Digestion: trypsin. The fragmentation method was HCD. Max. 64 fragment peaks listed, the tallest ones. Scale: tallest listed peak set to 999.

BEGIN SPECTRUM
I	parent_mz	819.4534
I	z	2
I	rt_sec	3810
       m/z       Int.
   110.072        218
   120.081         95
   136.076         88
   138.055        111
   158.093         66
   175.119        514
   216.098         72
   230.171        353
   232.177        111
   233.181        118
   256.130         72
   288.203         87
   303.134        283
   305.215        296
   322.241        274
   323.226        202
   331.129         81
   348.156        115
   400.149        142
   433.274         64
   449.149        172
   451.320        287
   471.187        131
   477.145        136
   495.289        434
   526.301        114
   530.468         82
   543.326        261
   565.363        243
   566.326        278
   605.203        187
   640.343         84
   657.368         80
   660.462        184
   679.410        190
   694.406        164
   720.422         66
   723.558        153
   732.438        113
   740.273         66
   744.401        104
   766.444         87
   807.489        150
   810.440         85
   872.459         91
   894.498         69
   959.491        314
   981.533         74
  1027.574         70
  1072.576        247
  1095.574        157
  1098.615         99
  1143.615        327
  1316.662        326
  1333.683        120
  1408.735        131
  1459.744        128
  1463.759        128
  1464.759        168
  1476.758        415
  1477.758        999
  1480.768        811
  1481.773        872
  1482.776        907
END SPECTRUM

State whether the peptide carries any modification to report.
Yes, modified as follows: a TMTpro tag on the N-terminus and oxidation to kynurenine on W1.

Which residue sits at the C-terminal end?
R, that is, arginine.

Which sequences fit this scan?
* [+304.2071]-W[+3.9949]ALSQSNPSALR | very likely

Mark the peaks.
y1-NH3: 158.093
y1: 175.119
PSA internal: 256.130
y2: 288.203
cleaved tag: 305.215
b1: 495.289
y5-NH3: 526.301
y5: 543.326
b2: 566.326
y6-NH3: 640.343
y6: 657.368
b3: 679.410
y7: 744.401
b4: 766.444
parent-H2O++: 810.440
y8: 872.459
b5: 894.498
y9: 959.491
b6: 981.533
y10: 1072.576
b7: 1095.574
y11: 1143.615
b10-NH3: 1333.683

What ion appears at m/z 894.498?
You are looking at b5 at m/z 894.498, which corresponds to the first 5 residues (WALSQ), charge 1+.